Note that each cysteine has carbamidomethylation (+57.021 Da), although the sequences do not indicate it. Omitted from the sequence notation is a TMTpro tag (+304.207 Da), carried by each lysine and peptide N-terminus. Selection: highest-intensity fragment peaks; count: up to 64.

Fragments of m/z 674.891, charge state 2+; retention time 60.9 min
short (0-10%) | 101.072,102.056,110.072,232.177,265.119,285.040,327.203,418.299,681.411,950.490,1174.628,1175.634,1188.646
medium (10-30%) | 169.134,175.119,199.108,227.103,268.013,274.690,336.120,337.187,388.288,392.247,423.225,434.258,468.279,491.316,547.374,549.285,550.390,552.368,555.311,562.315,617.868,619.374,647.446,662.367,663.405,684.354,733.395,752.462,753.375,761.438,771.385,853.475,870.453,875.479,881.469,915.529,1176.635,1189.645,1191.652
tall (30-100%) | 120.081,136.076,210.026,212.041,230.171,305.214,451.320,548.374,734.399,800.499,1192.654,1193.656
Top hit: EDIVNIVSR (fairly confident, 90%)
Modified residues: only the fixed ones
Elemental formula: C52[13C]7H102N14[15N]2O19
Backbone bonds with an ion: 6 of 8
Precursor neutral mass: 1347.767 Da
Residues the ladder does not order: I6-S8
Assignments:
800.499 y7
305.214 intact tag
175.119 y1
875.479 b5
549.285 b2
662.367 b3
434.258 b1
761.438 b4
915.529 y8
102.056 immonium E
Probably co-isolated: SYESVYGDAVPVK [z=3] - y1 451.320, y2 550.390, b2 555.311, y3 647.446, b3 684.354, b4 771.385, b5 870.453

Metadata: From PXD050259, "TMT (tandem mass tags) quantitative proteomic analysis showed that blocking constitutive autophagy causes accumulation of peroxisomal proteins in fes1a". Sample source (organism): Arabidopsis thaliana. Recorded for this sample: material: seedlings; medium: MS solid medium. Digestion of the proteins employed trypsin. The fragmentation method was HCD, and the measurements were made on Q Exactive HF.